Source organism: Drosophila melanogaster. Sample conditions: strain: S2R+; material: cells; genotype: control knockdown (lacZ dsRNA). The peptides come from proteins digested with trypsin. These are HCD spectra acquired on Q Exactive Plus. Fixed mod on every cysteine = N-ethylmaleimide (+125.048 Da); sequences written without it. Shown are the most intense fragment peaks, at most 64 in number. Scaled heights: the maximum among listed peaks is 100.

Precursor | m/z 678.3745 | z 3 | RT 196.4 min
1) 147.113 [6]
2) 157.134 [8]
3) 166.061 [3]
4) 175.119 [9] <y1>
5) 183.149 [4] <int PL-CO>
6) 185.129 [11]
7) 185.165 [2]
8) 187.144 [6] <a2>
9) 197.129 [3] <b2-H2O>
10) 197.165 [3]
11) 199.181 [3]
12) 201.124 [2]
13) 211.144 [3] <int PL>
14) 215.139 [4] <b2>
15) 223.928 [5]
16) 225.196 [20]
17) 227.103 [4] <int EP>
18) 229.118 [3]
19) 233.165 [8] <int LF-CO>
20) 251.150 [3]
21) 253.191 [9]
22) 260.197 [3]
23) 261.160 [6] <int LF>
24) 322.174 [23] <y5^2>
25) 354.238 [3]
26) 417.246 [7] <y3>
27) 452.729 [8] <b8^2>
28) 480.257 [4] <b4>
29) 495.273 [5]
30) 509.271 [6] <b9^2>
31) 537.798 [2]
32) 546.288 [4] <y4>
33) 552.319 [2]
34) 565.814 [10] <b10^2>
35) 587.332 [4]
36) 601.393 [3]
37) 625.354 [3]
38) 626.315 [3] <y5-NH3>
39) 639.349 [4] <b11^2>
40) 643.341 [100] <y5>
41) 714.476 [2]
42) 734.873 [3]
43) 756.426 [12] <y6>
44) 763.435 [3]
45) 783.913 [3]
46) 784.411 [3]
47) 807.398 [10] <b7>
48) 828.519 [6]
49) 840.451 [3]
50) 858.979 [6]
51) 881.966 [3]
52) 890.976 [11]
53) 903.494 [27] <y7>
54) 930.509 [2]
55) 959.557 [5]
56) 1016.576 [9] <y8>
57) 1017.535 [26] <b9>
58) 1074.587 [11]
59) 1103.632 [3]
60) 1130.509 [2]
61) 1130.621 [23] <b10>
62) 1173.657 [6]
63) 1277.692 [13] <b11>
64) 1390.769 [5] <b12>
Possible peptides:
1. TLQHPTEPLLFIPELER (confidence 99%)
Chemical formula: C94H149N23O27
Monoisotopic mass: 2032.0993 Da
Precursor error: +1.2 ppm
Intensity explained: 66%
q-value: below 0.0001
Protein's organism: Drosophila melanogaster
Measured neutral mass: 2032.102 Da
Order not shown by the fragments: T1-L2, Q3-H4, P5-E7, L15-E16